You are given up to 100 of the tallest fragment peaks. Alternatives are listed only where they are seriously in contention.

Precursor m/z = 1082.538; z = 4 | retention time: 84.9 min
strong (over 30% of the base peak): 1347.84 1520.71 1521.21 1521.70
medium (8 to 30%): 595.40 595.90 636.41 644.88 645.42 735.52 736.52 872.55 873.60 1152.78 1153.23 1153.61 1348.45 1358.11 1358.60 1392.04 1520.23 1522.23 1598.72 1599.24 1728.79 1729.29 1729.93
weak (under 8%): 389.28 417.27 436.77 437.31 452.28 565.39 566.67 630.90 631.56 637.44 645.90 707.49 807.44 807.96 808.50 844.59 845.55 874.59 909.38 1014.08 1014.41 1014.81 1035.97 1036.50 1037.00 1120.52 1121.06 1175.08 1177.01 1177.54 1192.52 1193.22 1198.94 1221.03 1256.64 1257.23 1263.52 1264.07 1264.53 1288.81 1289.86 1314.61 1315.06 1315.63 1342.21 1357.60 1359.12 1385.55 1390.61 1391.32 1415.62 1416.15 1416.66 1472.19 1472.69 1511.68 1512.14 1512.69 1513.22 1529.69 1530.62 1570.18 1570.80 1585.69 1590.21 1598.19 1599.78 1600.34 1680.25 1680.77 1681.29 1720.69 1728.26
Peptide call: (+304.21)-FIAVHPYGVPLDSTSSIVC(+57.02)YPNYENPANTC(+57.02)RPDLR
Match probability: 90%
PTMs: a TMTpro tag on the N-terminus, carbamidomethylation on C19 and carbamidomethylation on C30
Chemical formula: C186[13C]7H293N49[15N]2O58S2
Protein: Outer membrane stress sensor protease DegS (KY5_2774, A0A291Q840)
Position in protein: 818-852
Precursor neutral mass: 4326.123 Da
Identified fragments:
| m/z | ion |
|---|---|
| 452.28 | b1 |
| 565.39 | b2 |
| 595.40 | b8++ |
| 636.41 | b3 |
| 637.44 | b3 isotope |
| 644.88 | b9++ |
| 735.52 | b4 |
| 736.52 | b4 isotope |
| 872.55 | b5 |
| 873.60 | b5 isotope |
| 1152.78 | y30+++ |
| 1288.81 | b9 |
| 1289.86 | b9 isotope |
| 1358.11 | y23++ |
| 1520.23 | y26++ |
| 1598.72 | y28++ |
| 1728.79 | y30++ |

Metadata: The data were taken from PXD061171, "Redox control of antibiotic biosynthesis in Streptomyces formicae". The sample was taken from Streptomyces formicae. Recorded for this sample: material: whole-cell biomass; medium: SFM agar; time: 5 days growth. The digestion used trypsin. These are CID spectra acquired on Orbitrap Eclipse. Fragment tolerance: 0.5 m/z.